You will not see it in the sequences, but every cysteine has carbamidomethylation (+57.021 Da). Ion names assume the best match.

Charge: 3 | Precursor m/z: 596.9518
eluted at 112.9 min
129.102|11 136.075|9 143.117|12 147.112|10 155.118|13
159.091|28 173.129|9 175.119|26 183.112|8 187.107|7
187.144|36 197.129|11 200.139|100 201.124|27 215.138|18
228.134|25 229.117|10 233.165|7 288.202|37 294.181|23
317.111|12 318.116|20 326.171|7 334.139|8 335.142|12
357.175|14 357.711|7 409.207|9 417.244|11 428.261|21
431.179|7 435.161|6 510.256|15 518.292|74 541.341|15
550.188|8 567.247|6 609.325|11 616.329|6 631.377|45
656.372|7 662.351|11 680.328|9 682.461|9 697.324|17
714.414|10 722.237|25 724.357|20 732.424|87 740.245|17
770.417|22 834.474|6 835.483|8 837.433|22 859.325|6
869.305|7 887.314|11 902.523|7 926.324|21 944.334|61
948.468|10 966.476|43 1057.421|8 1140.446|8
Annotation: 175.12 y1 +R, 288.20 y2 +L, 417.24 y3 +E, 518.29 y4 +T, 631.38 y5 +L, 732.42 y6 +T, 902.52 y8 +GI, 740.25 b7, 887.31 b8 +F, 944.33 b9 +G, 1057.42 b10 +I, 714.41 y6-H2O, 357.71 y6-H2O++, 435.16 b4-H2O, 550.19 b5-H2O, 722.24 b7-H2O, 869.31 b8-H2O, 926.32 b9-H2O, 1140.45 b11-H2O, 859.33 a8
Best candidate: EAN[Deamidated]HDGDFGITLTELR 0.95
Modifications: deamidation on N3 | Chemical formula: C76H117N21O29 | Theoretical neutral mass: 1787.8326 Da | Error: +0.5 ppm | Matched intensity: 40% | Bonds covered: 9 of 15 | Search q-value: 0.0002 | Source protein: Plasma membrane calcium-transporting ATPase 1 (Atp2b1, G5E829) | Residues: 20-35 | Protein's organism: Mus musculus | Precursor neutral mass: 1787.834 Da | Residues whose order the peaks leave open: E1-D7

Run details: The sample comes from Mus musculus. The sample: genotype: wild type. Enzyme: trypsin. Fragmentation: HCD; instrument: Q Exactive Plus.